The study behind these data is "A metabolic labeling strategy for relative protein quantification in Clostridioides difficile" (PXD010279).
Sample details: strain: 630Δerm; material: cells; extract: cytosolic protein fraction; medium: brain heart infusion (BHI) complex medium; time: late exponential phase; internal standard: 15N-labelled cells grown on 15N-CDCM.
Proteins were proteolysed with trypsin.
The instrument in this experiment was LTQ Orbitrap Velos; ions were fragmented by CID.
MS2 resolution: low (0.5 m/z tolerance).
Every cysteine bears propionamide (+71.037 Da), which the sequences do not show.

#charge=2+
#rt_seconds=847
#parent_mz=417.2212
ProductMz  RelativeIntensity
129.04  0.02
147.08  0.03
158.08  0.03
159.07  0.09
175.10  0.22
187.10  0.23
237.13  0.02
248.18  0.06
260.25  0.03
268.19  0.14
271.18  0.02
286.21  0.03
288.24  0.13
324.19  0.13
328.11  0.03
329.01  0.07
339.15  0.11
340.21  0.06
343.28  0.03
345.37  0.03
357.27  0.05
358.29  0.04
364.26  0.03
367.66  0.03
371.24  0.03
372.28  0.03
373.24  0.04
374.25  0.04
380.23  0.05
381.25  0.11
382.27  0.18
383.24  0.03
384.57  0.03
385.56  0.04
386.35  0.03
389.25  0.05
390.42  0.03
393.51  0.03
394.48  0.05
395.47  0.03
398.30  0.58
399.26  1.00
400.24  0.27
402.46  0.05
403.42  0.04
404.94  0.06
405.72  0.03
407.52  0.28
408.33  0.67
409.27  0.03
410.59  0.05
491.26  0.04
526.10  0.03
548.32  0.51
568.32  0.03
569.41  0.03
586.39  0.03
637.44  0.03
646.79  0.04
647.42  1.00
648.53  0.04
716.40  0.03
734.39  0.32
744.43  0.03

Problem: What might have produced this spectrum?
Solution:
  VSVGNETK | near certain

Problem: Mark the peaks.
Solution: y1+ (147.08); a2+ (159.07); b2+ (187.10); y2+ (248.18); b3-H2O+ (268.19); b3+ (286.21); y6++ (324.19); b4+ (343.28); p-H2O++ (408.33); y4+ (491.26); y5+ (548.32); b6-H2O+ (568.32); b6+ (586.39); y6+ (647.42); y6+ isotope (648.53); y7-H2O+ (716.40); y7+ (734.39)

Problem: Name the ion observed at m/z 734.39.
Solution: It is y7+ at m/z 734.39: the last 7 residues (SVGNETK), charge 1+.